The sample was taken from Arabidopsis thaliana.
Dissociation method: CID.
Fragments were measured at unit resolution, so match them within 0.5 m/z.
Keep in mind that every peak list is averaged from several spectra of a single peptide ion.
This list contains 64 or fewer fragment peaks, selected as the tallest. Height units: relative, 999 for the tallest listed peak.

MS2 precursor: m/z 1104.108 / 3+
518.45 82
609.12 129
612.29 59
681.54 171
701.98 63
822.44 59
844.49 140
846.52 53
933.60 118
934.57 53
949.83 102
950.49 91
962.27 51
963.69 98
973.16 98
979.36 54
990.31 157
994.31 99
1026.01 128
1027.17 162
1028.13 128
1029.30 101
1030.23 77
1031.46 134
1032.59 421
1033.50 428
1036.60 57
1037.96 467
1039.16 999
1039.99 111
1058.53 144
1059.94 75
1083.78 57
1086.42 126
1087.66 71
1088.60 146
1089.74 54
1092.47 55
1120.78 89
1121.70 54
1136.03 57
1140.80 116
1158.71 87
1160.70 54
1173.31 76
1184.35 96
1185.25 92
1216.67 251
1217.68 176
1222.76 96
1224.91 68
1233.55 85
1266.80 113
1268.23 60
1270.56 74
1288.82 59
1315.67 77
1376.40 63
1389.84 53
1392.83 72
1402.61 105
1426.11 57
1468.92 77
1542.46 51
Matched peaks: y5 = 518.45 | y6 +Y = 681.54 | y7 +Y = 844.49 | y10 +ANE = 1158.71 | y25+++ = 950.49 | b7 = 846.52 | b8 +S = 933.60 | b11 +PAD = 1216.67 | b11++ = 609.12 | b23++ = 1315.67 | y11-NH3 = 1270.56 | y18-H2O++ = 1039.16 | y27-H3PO4++ = 1468.92 | y28-H3PO4++ = 1542.46 | b16-H3PO4++ = 822.44 | b18-H3PO4++ = 963.69 | b21-H3PO4++ = 1120.78 | b23-H3PO4++ = 1266.80 | y21-H3PO4++ or y20++ = 1140.80 | y12 or b13 = 1402.61 | b8 isotope = 934.57 | b11 isotope = 1217.68
Putative peptide: (+28.03)-TFADLNRSPADGEGS(+79.97)DS(+79.97)DEANEYYTGGQK(+28.03) 85%; (+28.03)-TFADLNRS(+79.97)PADGEGSDS(+79.97)DEANEYYTGGQK(+28.03) 10%
Modified residues: dimethylation on the N-terminus, phosphorylation on S15, phosphorylation on S17 and dimethylation on K29
Formula: C132H198N36O60P2
Share of listed intensity explained: 41%
Backbone bonds with an ion: 8 of 28
Source protein: Plant UBX domain-containing protein 5 (PUX5, Q7Y175)
Order not fixed by the main ion series: T1-D4, L5-R7, P9-D11, G12-E19, A20-E22, T25-K29